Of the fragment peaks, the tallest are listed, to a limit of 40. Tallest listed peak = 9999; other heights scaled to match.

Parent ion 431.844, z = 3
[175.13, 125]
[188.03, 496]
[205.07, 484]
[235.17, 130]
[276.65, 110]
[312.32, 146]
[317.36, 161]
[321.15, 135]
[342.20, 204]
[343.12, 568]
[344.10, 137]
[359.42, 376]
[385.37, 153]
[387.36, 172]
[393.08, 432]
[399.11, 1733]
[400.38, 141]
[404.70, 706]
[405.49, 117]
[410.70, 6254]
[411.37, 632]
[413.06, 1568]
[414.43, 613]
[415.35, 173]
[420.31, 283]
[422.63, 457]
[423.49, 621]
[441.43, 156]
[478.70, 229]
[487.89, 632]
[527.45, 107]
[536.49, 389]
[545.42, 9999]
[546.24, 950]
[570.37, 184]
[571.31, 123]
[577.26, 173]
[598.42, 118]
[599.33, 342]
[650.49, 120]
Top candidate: GM[Oxidation]DEQFEEHR - 0.99
Modified residues: oxidation on M2; Monoisotopic mass: 1292.5092 Da; Backbone bonds with an ion: 4 of 9; Order not shown by the fragments: E4-Q5, F6-R10
Marked peaks: b2 205.07, y5++ 359.42, y9+++ 413.06, y7++ 487.89, y8++ 545.42

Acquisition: The study's record names Bathymodiolus thermophilus and Bathymodiolus azoricus. Enzymatic digestion was performed using trypsin. Fragment masses are of low resolution, good to about 0.5 m/z.